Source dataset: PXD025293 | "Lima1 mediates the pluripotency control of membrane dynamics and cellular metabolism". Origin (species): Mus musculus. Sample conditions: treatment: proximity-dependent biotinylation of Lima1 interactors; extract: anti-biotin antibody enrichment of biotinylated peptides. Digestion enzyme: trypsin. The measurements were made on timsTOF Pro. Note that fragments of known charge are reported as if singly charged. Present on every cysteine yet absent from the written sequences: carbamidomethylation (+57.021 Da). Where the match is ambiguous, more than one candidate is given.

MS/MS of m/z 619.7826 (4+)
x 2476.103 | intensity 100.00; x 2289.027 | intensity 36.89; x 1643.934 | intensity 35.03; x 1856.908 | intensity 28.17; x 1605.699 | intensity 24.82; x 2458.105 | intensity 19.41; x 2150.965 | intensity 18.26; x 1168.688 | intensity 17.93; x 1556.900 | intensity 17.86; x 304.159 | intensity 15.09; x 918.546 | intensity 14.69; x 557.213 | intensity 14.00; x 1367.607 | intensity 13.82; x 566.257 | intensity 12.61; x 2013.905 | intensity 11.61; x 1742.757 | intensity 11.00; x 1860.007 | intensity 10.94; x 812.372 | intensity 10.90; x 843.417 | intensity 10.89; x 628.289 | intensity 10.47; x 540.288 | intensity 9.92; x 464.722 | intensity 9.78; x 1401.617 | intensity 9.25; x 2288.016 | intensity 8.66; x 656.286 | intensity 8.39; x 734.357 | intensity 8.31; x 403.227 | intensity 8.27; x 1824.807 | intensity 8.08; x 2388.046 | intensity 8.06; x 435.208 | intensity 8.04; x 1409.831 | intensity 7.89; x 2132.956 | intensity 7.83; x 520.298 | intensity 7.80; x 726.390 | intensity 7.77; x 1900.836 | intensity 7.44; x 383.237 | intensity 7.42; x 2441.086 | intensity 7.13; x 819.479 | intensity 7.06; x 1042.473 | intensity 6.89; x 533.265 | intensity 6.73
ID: STHHLASHGFYEFLN[-17.0265]WFDER 0.70; else anything else 0.30
Peak labels:
| m/z | ion |
|---|---|
| 2476.103 | precursor |
| 1605.699 | y12 |
| 2150.965 | y17 |
| 304.159 | y2 |
| 1367.607 | b12 |
| 566.257 | y4 |
| 2013.905 | y16 |
| 1742.757 | y13 |
| 464.722 | b9++ |
| 1401.617 | y10 |
| 2288.016 | y18 |
| 734.357 | b7 |
| 2132.956 | y17-H2O |
| 1900.836 | y15 |